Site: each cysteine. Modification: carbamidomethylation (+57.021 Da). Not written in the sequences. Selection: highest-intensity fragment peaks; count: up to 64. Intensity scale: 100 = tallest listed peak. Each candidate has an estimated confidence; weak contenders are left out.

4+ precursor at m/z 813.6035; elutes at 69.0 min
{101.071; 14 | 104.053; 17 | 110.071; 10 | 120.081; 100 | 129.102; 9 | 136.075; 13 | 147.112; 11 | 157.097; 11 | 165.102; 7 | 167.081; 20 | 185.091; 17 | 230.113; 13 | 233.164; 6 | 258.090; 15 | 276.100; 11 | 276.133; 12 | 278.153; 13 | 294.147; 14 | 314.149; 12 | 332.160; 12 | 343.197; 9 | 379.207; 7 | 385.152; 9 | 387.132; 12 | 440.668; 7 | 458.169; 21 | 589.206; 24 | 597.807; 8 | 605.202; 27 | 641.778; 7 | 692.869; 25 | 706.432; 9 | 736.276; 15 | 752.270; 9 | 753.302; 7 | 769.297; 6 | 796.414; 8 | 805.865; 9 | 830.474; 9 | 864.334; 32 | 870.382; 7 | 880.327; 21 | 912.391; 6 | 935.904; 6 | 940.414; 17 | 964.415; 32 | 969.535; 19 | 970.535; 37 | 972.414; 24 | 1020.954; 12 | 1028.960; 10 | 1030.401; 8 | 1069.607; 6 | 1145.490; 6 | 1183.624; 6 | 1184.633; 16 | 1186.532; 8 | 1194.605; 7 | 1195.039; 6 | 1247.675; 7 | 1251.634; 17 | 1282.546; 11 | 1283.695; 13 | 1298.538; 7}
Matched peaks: y1 (147.11), y2 (278.15), y9 (1145.49), y10 (1282.55), y10++ (641.78), y14++ (805.87), y15++ (870.38), y16++ (935.90), y17++ (964.42), y18++ (1020.95), y21++ (1186.53), b2 (258.09), b3 (387.13), b4 (458.17), b5 (605.20), b6 (752.27), b7 (880.33), y1-H2O (129.10), internal PS-CO (157.10), internal PS-H2O (167.08), internal PS (185.09), internal FQ (276.13), internal PSF-H2O (314.15), internal PSF (332.16), internal AGIH (379.21), immonium Q (101.07), immonium M (104.05), immonium H (110.07), immonium F (120.08), immonium Y (136.08)
ID: CPEAM(+15.99)FQPSFLGMESAGIHETCYNSIMK
Estimated confidence: very strong
Theoretical neutral mass: 3250.3902 Da; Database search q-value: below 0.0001; Source protein: Actin, cytoplasmic-like (LOC116301916, A0A6P8IJM9); Measured neutral mass: 3250.385 Da; Residues the ladder does not order: C1-P2, P8-F10, S15-I18, E20-I26
Probable co-eluting peptide: TGAIVDVPVGEELLGR, charge 2, m/z 812.95; its peaks: b3 (230.11), b4 (343.20), y9 (969.54), y11 (1183.62)

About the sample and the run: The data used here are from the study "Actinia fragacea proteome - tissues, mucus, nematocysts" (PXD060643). Sample from Actinia fragacea. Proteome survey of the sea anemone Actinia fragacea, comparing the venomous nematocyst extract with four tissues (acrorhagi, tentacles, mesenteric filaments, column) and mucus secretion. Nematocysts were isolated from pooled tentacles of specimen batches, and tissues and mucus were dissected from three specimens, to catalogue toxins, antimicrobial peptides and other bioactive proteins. The sample: material: nematocysts; extract: SDT buffer protein extract, trypsin digest. Digestion: trypsin. Mass spectrometer: Q Exactive HF.